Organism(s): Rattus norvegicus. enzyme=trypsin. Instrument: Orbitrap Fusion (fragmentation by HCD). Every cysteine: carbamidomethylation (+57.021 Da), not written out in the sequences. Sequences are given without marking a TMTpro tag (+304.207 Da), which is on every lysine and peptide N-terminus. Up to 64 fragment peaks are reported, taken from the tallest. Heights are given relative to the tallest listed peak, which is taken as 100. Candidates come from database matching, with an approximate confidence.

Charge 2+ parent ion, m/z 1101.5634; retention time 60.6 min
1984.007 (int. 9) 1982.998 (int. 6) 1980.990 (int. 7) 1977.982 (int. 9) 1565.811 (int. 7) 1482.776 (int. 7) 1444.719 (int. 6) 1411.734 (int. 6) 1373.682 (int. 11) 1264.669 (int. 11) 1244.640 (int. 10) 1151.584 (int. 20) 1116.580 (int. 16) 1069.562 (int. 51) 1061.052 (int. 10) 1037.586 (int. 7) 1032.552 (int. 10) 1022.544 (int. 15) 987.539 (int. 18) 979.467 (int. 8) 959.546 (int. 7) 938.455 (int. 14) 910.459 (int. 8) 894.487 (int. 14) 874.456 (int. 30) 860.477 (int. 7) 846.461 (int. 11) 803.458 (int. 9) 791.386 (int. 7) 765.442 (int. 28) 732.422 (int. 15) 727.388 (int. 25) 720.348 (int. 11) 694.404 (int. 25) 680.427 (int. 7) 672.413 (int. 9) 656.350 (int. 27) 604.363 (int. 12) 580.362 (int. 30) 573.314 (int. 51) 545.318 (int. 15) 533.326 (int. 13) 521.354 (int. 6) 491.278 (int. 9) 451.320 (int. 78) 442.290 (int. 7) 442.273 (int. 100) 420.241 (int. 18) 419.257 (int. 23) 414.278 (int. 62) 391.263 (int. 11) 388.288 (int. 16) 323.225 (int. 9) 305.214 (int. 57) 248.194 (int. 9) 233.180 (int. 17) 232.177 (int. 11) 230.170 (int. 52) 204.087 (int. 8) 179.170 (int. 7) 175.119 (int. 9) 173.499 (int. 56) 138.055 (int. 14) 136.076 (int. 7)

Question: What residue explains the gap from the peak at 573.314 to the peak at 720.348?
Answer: Observed 147.034, residue mass 147.035, matched to methionine (M) with oxidation.

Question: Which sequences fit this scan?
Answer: HMM(ox)AFIEQEANEK [high]

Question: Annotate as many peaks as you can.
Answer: 305.214 (intact tag) | 414.278 (a1) | 442.273 (b1) | 451.320 (y1) | 545.318 (a2) | 573.314 (b2) | 580.362 (y2) | 656.350 (b3-CH4SO) | 694.404 (y3) | 720.348 (b3) | 727.388 (b4-CH4SO) | 765.442 (y4) | 791.386 (b4) | 874.456 (b5-CH4SO) | 894.487 (y5) | 910.459 (a5) | 938.455 (b5) | 987.539 (b6-CH4SO) | 1022.544 (y6) | 1069.562 (parent-CH4SO++) | 1116.580 (b7-CH4SO) | 1151.584 (y7) | 1244.640 (b8-CH4SO) | 1264.669 (y8) | 1373.682 (b9-CH4SO) | 1411.734 (y9) | 1444.719 (b10-CH4SO) | 1482.776 (y10) | 1565.811 (y11-CH4SO)

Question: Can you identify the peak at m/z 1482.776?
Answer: It is y10 at m/z 1482.776: the last 10 residues (AFIEQEANEK), charge 1+.